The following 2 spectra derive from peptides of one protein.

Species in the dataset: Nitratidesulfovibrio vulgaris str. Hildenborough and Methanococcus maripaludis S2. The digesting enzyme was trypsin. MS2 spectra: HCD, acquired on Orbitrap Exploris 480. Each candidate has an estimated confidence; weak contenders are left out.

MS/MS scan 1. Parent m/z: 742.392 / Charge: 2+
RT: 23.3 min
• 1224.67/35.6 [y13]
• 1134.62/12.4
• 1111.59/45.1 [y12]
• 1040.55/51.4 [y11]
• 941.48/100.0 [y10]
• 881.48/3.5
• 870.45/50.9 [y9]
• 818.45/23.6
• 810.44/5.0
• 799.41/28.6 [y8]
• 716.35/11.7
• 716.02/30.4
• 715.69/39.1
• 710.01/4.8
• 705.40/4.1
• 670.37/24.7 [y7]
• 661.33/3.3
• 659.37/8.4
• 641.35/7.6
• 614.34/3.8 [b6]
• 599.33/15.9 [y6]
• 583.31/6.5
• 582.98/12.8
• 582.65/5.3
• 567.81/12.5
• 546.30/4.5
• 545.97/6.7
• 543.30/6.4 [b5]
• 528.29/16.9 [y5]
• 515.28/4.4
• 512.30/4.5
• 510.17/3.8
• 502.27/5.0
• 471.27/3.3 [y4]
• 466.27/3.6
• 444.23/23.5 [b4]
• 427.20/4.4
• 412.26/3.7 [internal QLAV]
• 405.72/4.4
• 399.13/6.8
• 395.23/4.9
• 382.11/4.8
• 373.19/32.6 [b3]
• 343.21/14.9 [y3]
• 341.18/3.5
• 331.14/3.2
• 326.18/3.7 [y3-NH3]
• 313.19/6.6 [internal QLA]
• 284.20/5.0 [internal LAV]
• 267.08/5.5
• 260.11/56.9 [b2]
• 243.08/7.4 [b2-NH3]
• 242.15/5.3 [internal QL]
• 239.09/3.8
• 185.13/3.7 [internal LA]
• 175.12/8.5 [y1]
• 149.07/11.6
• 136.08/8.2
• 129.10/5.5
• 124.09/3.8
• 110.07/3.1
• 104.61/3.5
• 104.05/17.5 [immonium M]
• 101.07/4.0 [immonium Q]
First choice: MQLAVAAEAAGQPAR - 0.99

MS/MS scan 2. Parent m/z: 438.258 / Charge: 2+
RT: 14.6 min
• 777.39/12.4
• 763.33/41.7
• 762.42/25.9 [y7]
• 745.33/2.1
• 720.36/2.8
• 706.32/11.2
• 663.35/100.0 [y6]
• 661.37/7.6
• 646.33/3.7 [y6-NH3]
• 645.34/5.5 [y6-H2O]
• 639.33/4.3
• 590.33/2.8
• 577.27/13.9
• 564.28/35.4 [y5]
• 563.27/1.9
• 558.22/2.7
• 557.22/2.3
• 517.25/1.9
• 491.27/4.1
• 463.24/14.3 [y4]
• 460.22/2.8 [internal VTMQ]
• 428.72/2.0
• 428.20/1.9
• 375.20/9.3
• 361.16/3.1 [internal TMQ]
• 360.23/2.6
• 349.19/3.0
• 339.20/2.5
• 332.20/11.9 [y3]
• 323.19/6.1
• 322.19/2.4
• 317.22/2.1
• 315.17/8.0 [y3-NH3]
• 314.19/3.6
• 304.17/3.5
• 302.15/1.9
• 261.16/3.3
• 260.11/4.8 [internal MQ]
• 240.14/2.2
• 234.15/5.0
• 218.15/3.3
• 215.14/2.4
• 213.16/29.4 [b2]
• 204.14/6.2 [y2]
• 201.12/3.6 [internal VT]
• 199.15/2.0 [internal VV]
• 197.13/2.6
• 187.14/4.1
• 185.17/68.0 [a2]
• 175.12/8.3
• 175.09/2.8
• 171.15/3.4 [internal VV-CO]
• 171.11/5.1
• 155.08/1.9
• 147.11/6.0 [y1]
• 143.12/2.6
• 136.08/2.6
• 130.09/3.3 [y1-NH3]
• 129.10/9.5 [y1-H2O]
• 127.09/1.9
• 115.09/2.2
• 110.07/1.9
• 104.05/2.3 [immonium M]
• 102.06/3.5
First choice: IVVTMQGK - 0.99

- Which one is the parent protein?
  Ancillary SecYEG translocon subunit/Cell division coordinator CpoB TPR domain-containing protein (DVU_1952, Q72AP0, Nitratidesulfovibrio vulgaris).

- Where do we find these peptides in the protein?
  IVVTMQGK (81-88), MQLAVAAEAAGQPAR (182-196).

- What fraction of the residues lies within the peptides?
  23 of 231 residues (10%).